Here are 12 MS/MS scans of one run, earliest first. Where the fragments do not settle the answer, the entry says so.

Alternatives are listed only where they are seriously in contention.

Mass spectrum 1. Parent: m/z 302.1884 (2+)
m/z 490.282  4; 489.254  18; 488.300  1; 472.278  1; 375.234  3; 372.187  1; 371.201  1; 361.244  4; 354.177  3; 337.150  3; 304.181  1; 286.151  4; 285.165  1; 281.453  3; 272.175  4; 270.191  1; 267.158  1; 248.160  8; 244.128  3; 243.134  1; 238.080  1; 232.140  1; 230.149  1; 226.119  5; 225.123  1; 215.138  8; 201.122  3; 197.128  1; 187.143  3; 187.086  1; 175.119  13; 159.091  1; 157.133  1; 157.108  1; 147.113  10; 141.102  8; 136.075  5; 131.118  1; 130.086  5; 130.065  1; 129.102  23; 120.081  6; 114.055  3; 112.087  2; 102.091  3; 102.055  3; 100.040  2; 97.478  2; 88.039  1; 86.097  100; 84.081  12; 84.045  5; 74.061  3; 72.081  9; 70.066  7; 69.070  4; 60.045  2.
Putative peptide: no peptide assigned
Precursor neutral mass: 602.362 Da

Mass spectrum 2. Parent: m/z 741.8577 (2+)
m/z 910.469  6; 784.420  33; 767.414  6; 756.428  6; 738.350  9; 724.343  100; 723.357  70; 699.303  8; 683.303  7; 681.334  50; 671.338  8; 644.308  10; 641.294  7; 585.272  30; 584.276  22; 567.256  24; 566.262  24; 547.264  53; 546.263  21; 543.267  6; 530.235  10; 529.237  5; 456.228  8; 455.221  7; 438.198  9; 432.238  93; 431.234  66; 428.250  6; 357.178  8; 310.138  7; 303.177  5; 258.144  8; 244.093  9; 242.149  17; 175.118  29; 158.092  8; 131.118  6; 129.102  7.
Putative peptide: unassigned
Precursor neutral mass: 1481.701 Da

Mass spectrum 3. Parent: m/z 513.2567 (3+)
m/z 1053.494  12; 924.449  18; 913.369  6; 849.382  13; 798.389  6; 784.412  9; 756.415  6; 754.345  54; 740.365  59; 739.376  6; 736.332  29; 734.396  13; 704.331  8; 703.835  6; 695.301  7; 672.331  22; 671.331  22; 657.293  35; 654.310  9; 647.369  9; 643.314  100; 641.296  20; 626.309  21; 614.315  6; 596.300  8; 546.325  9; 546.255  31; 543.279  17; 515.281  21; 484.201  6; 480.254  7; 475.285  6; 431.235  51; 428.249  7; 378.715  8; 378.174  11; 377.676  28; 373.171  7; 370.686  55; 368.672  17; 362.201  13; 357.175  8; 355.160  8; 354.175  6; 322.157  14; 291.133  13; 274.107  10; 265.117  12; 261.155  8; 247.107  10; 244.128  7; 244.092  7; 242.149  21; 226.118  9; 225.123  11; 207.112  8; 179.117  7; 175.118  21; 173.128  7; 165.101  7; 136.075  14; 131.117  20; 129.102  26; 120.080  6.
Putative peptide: unknown
Precursor neutral mass: 1536.748 Da

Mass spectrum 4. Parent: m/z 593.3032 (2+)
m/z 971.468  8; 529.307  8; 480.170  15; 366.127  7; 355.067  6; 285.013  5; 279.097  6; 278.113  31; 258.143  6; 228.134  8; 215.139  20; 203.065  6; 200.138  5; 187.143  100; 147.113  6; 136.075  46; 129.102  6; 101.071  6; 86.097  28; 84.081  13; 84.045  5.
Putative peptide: unknown
Precursor neutral mass: 1184.592 Da

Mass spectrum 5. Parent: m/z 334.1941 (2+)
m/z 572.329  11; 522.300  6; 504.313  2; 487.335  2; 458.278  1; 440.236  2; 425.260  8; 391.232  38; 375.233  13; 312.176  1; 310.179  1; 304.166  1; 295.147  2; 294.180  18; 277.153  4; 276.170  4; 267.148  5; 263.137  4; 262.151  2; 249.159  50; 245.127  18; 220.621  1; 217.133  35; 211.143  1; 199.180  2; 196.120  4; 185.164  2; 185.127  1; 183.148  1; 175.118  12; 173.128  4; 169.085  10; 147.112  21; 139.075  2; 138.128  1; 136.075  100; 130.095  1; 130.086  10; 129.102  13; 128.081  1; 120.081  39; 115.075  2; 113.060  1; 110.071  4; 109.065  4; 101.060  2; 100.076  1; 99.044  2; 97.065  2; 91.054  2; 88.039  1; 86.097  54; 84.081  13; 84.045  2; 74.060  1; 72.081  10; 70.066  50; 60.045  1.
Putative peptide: no confident match
Precursor neutral mass: 666.374 Da

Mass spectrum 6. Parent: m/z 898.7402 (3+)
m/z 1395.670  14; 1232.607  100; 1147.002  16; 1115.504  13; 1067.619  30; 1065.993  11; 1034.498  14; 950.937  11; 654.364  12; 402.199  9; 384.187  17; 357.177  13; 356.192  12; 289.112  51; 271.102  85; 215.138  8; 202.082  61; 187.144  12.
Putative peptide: SNSIYTEDIEM(ox)YPTHNEQHLTR (0.90)
Mods: oxidation on M11
Molecular formula: C114H172N32O42S
Calculated monoisotopic mass: 2693.2028 Da
Matched intensity: 82%
Taxon: Saccharomyces cerevisiae
Precursor neutral mass: 2693.199 Da
Peak labels:
mz,ion
187.144,int(LT-CO)
202.082,b2
215.138,int(LT)
271.102,b3-H2O
289.112,b3
384.187,b4-H2O
402.199,b4
654.364,y5
1034.498,y8
1147.002,y18^2
1232.607,y10
1395.670,y11

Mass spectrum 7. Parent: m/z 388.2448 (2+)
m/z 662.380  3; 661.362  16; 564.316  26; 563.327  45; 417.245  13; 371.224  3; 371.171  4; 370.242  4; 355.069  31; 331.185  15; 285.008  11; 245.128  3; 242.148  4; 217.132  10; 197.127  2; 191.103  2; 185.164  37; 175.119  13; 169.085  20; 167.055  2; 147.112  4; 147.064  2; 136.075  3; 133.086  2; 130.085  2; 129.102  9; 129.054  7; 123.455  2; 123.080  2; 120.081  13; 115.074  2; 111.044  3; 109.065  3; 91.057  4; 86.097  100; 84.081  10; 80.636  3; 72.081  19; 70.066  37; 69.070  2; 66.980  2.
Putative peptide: no peptide assigned
Precursor neutral mass: 774.475 Da

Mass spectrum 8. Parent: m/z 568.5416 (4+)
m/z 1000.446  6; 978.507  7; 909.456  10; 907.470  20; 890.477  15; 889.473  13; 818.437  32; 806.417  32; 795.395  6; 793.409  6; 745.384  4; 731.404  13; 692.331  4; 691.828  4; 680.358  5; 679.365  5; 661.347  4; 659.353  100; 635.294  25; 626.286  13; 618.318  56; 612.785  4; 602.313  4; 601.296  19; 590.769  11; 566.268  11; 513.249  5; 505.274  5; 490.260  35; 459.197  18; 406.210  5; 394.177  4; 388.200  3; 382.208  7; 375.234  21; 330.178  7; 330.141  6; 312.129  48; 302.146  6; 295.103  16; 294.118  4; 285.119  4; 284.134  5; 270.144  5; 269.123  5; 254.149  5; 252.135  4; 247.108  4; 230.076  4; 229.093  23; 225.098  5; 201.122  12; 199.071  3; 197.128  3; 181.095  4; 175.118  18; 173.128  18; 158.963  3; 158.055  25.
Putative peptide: DGGYKHVNEPTAIASLQDTVR (0.99)
Mods: none
Molecular formula: C97H155N29O34
Calculated monoisotopic mass: 2270.1291 Da
Matched intensity: 38%
Taxon: Saccharomyces cerevisiae
Precursor neutral mass: 2270.137 Da
Peak labels:
mz,ion
175.118,y1
230.076,b3
252.135,int(PTA-H2O)
270.144,int(PTA)
375.234,y3
406.210,int(GGYK)
490.260,y4
590.769,b11-H2O^2
601.296,y5-NH3
618.318,y5
626.286,b12-H2O^2
635.294,b12^2
731.404,y6
818.437,y7
889.473,y8
890.477,y8+i
1000.446,b9

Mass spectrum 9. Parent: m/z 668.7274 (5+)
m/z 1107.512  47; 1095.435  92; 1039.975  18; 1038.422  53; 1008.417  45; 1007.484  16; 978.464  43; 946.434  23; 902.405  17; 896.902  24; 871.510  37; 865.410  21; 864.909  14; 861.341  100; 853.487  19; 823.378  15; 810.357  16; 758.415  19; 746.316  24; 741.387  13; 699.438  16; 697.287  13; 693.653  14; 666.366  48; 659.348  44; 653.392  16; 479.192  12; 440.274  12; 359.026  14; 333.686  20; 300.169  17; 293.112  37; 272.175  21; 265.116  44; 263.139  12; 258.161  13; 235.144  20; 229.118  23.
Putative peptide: VLKPGGTFAVYEWVM(ox)TDKYDENNPEHRK (0.90)
Mods: oxidation on M15
Molecular formula: C150H223N39O46S
Calculated monoisotopic mass: 3338.6030 Da
Matched intensity: 21%
Taxon: Saccharomyces cerevisiae
Precursor neutral mass: 3338.601 Da
Peak labels:
mz,ion
333.686,y5^2
440.274,y3
479.192,int(YEW)
653.392,b7
666.366,y5
823.378,y13^2
853.487,b9-H2O
871.510,b9
896.902,y14^2
946.434,y15^2

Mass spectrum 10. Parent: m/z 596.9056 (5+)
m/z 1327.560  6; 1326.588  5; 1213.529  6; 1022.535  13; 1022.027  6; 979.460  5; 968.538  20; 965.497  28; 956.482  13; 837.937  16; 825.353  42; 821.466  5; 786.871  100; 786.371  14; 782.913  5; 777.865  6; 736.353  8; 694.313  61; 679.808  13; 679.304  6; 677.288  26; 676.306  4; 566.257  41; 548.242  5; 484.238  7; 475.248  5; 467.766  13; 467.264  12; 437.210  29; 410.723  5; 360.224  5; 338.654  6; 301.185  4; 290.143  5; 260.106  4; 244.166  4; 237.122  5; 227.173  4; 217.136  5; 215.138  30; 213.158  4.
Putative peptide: KLANHGQAILC(mmts)TIHQPSAILMQEFDR (0.90)
Mods: methylthio (MMTS) blocking on C11
Molecular formula: C129H210N38O37S3
Calculated monoisotopic mass: 2979.4881 Da
Matched intensity: 64%
Taxon: Saccharomyces cerevisiae
Precursor neutral mass: 2979.492 Da
Peak labels:
mz,ion
215.138,int(TI)
227.173,int(IL)
260.106,int(MQ)
290.143,y2
338.654,y5-H2O^2
410.723,b8^2
437.210,y3
467.264,b9^2
467.766,b9^2+i
548.242,y4-H2O
566.257,y4
676.306,y5-H2O
677.288,y5-NH3
694.313,y5
777.865,y13-NH3^2
786.371,y13^2
825.353,y6
837.937,b15^2
956.482,b18-H2O^2
965.497,b18^2
1022.027,b19^2
1022.535,b19^2+i

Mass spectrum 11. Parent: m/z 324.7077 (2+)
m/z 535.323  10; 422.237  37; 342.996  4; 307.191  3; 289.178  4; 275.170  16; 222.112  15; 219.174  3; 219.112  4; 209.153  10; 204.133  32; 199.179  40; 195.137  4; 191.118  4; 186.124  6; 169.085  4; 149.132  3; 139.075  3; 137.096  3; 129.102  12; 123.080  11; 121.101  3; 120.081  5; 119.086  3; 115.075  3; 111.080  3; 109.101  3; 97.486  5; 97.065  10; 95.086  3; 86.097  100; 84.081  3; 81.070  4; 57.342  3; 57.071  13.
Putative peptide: no reliable match
Precursor neutral mass: 647.401 Da

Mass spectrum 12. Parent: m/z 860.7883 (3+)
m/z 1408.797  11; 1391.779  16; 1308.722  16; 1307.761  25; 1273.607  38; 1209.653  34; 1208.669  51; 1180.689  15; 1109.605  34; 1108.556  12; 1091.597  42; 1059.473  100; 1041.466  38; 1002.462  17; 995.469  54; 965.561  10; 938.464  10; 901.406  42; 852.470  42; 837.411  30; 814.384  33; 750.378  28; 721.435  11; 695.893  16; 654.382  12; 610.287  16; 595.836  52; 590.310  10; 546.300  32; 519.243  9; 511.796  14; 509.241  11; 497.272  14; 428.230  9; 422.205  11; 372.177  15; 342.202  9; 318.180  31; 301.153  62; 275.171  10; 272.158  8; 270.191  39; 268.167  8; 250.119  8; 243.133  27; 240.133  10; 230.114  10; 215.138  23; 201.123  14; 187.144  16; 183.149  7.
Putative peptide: RLPPGLSMLGSVVTLGTSGFTSM(ox)QK (0.99)
Mods: oxidation on M23
Molecular formula: C112H190N30O35S2
Calculated monoisotopic mass: 2579.3451 Da
Matched intensity: 72%
Taxon: Saccharomyces cerevisiae
Precursor neutral mass: 2579.343 Da
Peak labels:
mz,ion
187.144,int(TL-CO)
201.123,int(LS)
215.138,int(TL)
268.167,int(PGL)
270.191,b2
272.158,int(TLG)
275.171,y2
422.205,y3
509.241,y4
511.796,b10^2
546.300,b11-H2O^2
595.836,b12-H2O^2
610.287,y5
654.382,b13^2
695.893,b14-H2O^2
721.435,b7
750.378,y7-CH4SO
814.384,y7
837.411,y8-CH4SO
852.470,b8
901.406,y8
965.561,b9
1002.462,y9
1041.466,y10-H2O
1059.473,y10
1091.597,b11-H2O
1108.556,y11-CH4SO
1109.605,b11
1180.689,a12
1208.669,b12
1273.607,y12
1307.761,b13
1391.779,b14-NH3
1408.797,b14

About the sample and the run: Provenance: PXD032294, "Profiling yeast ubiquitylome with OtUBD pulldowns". The analysed material came from Saccharomyces cerevisiae. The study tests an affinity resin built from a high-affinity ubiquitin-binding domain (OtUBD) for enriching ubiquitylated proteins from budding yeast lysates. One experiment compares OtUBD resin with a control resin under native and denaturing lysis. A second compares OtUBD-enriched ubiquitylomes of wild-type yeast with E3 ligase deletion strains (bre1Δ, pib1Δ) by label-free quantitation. Yeast grown in YPD to mid-log phase and lysed by cryogrinding with NEM. Lysate was native or urea-denatured, then pulled down with OtUBD or control resin and eluted with glycine pH 2.5. Proteins were MMTS-alkylated, trypsin-digested and analysed by LC-MS/MS on a Q Exactive. The sample: material: whole cell lysate, affinity pulldown eluate; medium: YPD; time: mid-exponential phase. For digestion, trypsin was used. The spectra were recorded on Q Exactive.